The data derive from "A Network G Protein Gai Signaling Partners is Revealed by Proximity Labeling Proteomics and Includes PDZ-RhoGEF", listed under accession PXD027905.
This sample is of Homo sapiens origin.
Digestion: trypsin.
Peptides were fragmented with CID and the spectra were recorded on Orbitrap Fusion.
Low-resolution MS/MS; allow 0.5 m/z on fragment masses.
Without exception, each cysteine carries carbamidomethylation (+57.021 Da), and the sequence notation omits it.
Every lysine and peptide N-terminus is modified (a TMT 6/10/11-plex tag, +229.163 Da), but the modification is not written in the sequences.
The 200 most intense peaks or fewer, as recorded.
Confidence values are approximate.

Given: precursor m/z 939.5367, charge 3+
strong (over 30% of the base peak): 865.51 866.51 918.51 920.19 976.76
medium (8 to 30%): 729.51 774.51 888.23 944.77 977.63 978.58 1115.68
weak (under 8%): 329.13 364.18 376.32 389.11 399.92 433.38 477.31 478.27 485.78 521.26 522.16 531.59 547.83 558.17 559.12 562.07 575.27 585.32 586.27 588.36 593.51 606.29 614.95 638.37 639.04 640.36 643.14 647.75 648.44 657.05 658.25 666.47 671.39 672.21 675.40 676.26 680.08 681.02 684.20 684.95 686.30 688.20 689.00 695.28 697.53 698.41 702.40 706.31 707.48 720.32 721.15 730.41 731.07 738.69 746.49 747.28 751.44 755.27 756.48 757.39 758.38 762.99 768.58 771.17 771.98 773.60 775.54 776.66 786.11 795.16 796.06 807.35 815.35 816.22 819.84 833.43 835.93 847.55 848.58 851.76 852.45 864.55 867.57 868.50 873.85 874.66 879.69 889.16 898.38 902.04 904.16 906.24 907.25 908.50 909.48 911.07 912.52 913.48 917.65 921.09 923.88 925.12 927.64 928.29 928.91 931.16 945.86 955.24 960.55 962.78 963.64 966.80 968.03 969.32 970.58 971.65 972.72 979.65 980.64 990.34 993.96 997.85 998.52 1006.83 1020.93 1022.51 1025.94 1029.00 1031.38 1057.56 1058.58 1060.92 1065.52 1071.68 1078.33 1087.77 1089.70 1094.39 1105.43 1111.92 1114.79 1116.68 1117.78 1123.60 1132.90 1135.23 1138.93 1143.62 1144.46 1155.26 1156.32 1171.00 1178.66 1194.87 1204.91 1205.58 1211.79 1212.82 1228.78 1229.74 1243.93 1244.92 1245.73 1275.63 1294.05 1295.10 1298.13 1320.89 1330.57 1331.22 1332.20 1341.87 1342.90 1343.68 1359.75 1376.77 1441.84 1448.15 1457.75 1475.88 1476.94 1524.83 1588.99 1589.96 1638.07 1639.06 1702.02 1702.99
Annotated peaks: 477.31 (y2); 865.51 (y5); 978.58 (y6); 1115.68 (y7); 1228.78 (y8); 1341.87 (y9); 671.39 (y9++); 1244.92 (y21++); 675.40 (b5); 774.51 (b6); 970.58 (b8); 1588.99 (b14); 795.16 (b14++); 1702.02 (b15); 851.76 (b15++); 920.19 (b16++); 976.76 (b17++); 756.48 (b6-H2O); 680.08 (b12-H2O++); 729.51 (b13-H2O++); 911.07 (b16-H2O++); 478.27 (y2 13C); 676.26 (b5 13C); 757.39 (b6-H2O 13C); 775.54 (b6 13C); 866.51 (y5 13C); 971.65 (b8 13C); 979.65 (y6 13C); 1116.68 (y7 13C); 1229.74 (y8 13C); 1342.90 (y9 13C); 1589.96 (b14 13C); 1702.99 (b15 13C)
First choice: VTTGSVPVSM(ox)ATVIIHIPQYTK
P(correct): 0.99
Elemental formula: C122[13C]8H216N28[15N]2O36S | Precursor mass error: -1.4 ppm | Protein match: Integrin alpha-2 (ITGA2, P17301) | Residues: 977-998 | Species: Homo sapiens | Observed mass: 2815.588 Da | Order taken from the database: T2-S5, P7-V8, S9-V13, P18-Y20, T21-K22